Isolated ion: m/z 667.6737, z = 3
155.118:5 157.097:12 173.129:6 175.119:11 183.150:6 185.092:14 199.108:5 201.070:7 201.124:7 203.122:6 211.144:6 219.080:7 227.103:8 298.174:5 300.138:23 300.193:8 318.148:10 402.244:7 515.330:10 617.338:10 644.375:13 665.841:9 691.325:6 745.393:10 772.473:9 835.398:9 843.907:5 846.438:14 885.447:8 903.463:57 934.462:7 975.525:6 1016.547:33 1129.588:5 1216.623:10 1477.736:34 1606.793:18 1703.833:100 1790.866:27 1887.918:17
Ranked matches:
1. IPSPEFNSNNEKELVQR | 99%
Mods: none | Chemical formula: C86H137N25O30 | Calculated mass: 1999.9963 Da | Mass error: +1.5 ppm | Share of listed intensity explained: 58% | Cleavages seen: 13 of 16 | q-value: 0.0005 | From protein: Increased sodium tolerance protein 2 (IST2, P38250) | Organism: Saccharomyces cerevisiae | Stretches of unproven order: N9-E11, V15-Q16
Matched peaks: y1 (175.119) | y3 (402.244) | y4 (515.330) | y5 (644.375) | y6 (772.473) | y9 (1129.588) | y10 (1216.623) | y11++ (665.841) | y12 (1477.736) | y13 (1606.793) | y14 (1703.833) | y15 (1790.866) | y16 (1887.918) | b2 (211.144) | b3 (298.174) | y14-NH3++ (843.907) | a2 (183.150) | internal PS-CO (157.097) | internal PS (185.092) | internal PE-CO (199.108) | internal PE (227.103)

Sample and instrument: The study covers Chlamydomonas reinhardtii and Saccharomyces cerevisiae. Experimental condition: material: cell lysate; medium: full medium with 2% glucose; extract: GFP-Trap co-immunoprecipitation, on-bead tryptic digest. Proteins were digested with trypsin. For these measurements the instrument was Q Exactive HF. Charge deconvolution was applied to those fragments whose charge was readable.